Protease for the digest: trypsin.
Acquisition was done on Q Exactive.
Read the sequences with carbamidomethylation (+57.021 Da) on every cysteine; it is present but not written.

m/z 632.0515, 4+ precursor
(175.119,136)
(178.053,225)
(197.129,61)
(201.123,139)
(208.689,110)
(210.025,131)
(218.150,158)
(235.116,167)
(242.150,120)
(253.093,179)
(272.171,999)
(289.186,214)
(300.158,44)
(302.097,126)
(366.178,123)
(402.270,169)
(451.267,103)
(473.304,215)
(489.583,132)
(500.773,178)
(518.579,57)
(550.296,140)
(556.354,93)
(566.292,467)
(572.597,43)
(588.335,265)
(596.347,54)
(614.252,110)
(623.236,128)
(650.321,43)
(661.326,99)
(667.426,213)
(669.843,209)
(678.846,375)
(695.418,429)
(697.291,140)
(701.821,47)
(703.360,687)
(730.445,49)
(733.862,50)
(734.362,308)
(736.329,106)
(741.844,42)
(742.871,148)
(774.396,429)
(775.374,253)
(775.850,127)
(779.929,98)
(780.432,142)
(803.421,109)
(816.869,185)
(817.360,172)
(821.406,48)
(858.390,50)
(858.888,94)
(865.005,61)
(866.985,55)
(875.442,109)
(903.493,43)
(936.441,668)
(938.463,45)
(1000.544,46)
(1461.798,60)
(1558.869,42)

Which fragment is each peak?
703.360 y7; 936.441 b9; 566.292 b5; 774.396 y8; 588.335 y6; 473.304 y5; 289.186 y3; 816.869 b15-H2O++; 402.270 y4; 218.150 y2; 201.123 b2; 302.097 internal-ADD; 366.178 internal-IHD; 614.252 internal-PHSYE; 875.442 y9; 451.267 b4; 821.406 b8; 701.821 b13-H2O++

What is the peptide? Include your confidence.
1. SIIHDPSADPHSYETTADDALAAK, probability 99%

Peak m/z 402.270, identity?
The ion observed at m/z 402.270 is y4. It represents the last 4 residues (LAAK), charge 1+.

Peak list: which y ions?
y2, y3, y4, y5, y6, y7, y8 and y9.

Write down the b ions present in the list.
b2, b4, b5, b8 and b9.